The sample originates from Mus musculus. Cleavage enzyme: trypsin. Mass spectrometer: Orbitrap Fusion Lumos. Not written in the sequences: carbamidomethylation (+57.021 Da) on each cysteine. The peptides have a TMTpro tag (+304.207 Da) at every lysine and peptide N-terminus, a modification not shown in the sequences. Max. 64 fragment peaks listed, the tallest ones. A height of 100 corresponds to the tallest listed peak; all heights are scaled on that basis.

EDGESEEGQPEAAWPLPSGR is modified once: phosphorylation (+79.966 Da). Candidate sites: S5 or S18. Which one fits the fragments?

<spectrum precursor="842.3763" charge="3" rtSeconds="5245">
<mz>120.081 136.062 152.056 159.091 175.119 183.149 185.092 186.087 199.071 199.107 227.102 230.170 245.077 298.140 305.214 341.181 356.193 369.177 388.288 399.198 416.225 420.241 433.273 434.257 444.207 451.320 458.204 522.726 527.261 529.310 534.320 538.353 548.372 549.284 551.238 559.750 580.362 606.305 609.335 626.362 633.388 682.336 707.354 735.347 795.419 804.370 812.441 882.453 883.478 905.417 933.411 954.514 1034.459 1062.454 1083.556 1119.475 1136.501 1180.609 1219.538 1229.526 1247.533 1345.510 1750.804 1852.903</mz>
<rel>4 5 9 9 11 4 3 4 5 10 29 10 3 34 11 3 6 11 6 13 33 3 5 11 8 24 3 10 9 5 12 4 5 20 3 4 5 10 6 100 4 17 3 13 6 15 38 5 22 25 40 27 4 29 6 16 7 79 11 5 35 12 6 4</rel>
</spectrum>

The modification is on S5: EDGES(+79.97)EEGQPEAAWPLPSGR. Localization to S5 is in line with y6 at 626.362, y7 at 812.441 and y11 at 1180.609; localization to S18 is not.

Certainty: secure, 99%
Identified fragments:
175.12  y1
416.23  y4
529.31  y5
626.36  y6
812.44  y7
883.48  y8
954.51  y9
1083.56  y10
1180.61  y11
434.26  b1
549.28  b2
606.31  b3
735.35  b4
1345.51  b9
399.20  y4-NH3
609.34  y6-NH3
795.42  y7-NH3
804.37  b5-H3PO4
933.41  b6-H3PO4
1062.45  b7-H3PO4
1119.48  b8-H3PO4
1247.53  b9-H3PO4
707.35  a4
185.09  internal-PS
186.09  internal-GQ
199.11  internal-PE-CO
227.10  internal-PE
298.14  internal-PEA
369.18  internal-PEAA
458.20  internal-EAAW
159.09  immonium W
305.21  tag ion